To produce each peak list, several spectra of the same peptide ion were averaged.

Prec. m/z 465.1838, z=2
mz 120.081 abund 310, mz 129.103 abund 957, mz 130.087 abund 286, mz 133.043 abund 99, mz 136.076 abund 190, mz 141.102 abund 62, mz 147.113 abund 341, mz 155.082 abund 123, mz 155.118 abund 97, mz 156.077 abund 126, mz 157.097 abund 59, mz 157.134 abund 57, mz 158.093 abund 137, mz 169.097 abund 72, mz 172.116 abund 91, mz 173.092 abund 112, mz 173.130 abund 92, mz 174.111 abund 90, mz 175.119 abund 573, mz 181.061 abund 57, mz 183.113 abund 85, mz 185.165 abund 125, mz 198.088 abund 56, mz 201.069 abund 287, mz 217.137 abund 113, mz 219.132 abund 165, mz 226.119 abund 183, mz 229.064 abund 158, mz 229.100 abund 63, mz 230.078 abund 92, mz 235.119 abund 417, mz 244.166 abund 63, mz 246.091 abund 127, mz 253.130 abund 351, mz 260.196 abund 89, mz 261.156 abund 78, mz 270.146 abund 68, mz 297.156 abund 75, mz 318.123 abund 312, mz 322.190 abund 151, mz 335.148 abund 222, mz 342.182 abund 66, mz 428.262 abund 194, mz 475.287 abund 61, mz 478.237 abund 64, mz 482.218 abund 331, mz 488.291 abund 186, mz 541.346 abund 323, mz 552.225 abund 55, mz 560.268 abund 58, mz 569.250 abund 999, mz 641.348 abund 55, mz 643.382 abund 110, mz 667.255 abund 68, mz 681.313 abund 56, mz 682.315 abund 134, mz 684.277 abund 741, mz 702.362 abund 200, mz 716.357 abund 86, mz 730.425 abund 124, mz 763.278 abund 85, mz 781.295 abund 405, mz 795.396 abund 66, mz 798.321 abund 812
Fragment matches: y1 = 175.119, y2 = 335.148, y3 = 482.218, y4 = 569.250, y5 = 684.277, y6 = 798.321, b2 = 246.091, y1-NH3 = 158.093, y2-NH3 = 318.123, y4-NH3 = 552.225, y5-NH3 = 667.255, y6-NH3 = 781.295, b2-NH3 = 229.064, internal ND = 230.078, immonium F = 120.081, immonium C(cam) = 133.043
Match: MNDSFC[+57.0215]R
Assignment confidence: firm
Lower-ranked matches: none
Modifications: carbamidomethylation on C6
Elemental formula: C36H56N12O13S2
Matched intensity: 44%
Protein match: Protein YhgF (yhgF, P46837)
Protein's organism: Escherichia coli
Residues whose order the peaks leave open: none

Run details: The sample material stems from Escherichia coli. How were the ions fragmented? By HCD.